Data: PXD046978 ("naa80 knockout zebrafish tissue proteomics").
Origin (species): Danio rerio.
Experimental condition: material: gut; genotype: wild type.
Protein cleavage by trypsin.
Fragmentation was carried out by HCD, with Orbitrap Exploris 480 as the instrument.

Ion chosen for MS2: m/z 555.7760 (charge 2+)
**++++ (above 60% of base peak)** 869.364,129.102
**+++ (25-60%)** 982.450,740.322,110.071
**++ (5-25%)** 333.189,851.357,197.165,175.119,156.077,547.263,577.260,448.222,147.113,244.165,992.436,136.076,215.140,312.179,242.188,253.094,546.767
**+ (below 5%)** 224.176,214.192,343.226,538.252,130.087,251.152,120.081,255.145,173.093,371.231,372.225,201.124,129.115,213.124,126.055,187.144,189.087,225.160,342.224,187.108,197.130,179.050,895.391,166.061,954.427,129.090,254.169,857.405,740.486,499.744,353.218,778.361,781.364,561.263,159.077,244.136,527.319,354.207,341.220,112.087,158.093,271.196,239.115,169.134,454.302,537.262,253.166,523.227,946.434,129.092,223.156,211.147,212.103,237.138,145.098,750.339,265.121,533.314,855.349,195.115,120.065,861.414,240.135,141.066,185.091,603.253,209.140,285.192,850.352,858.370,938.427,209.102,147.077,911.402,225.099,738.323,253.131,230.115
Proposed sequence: KIEYEDSAR (confident)
PTMs: none; Cleavages seen: 7 of 8; Protein match: Guanine nucleotide-binding protein G(i) subunit alpha-2 (gnai2a, Q6TNT8); Protein positions: 92-100; Species: Danio rerio; Precursor neutral mass: 1109.537 Da; Order not shown by the fragments: S7-A8
Annotated peaks: imm. R-NH3 (112.087) | imm. R (129.115) | imm. Y (136.076) | SA-H2O internal (141.066) | y1-NH3+ (158.093) | SA internal (159.077) | y1+ (175.119) | a2+ (214.192) | b2-H2O+ (224.176) | b2-NH3+ (225.160) | b2+ (242.188) | y3+ (333.189) | b3-H2O+ (353.218) | b3-NH3+ (354.207) | b3+ (371.231) | y4+ (448.222) | p-H2O++ (546.767) | p-NH3++ (547.263) | y5+ (577.260) | y6+ (740.322) | b6+ (778.361) | y7-H2O+ (851.357) | y7+ (869.364) | y8+ (982.450)